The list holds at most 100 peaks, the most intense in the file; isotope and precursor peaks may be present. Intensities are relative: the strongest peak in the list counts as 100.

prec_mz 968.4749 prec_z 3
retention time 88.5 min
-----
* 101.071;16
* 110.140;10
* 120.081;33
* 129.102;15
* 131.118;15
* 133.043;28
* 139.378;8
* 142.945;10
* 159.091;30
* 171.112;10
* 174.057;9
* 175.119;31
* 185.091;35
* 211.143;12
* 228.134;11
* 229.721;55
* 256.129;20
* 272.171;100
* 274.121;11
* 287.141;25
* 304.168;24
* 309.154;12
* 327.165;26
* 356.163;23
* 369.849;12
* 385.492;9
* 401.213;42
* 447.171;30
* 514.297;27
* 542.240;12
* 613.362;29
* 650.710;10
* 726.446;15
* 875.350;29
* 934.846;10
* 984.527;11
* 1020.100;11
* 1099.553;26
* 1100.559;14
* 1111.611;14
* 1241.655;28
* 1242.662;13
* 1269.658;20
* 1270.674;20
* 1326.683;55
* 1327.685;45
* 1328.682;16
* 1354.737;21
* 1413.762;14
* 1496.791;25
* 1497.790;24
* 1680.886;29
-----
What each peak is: 175.12 is y1 | 272.17 is y2 | 401.21 is y3 | 514.30 is y4 | 613.36 is y5 | 726.45 is y6 | 984.53 is y8 | 1099.55 is y9 | 1269.66 is y11 | 1326.68 is y12 | 1496.79 is y14 | 174.06 is b1 | 287.14 is b2 | 447.17 is b3 | 875.35 is b7 | 171.11 is int LG | 228.13 is int GLG | 274.12 is int LC[Carbamidomethyl] | 101.07 is Q immonium | 120.08 is F immonium | 133.04 is C(cam) immonium | 159.09 is W immonium | 1100.56 is y9 isotope | 1327.69 is y12 isotope | 1328.68 is y12 2nd isotope | 1497.79 is y14 isotope
Rank 1: [Acetyl]-MLC[Carbamidomethyl]WGNASFGQLGLGGIDEEIVLEPR - firm
Calculated mass: 2902.3994 Da | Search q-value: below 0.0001 | Species: Homo sapiens

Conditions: The biological source of the sample is Homo sapiens. The sample: strain: HEK293T; material: cells, streptavidin pull-down of biotinylated proteins; treatment: biotin; dose: 500 µM biotin; time: 3 h biotin labelling; medium: DMEM with 10% fetal bovine serum. The sample was digested using trypsin. MS/MS on LTQ Orbitrap Velos, fragmentation by HCD.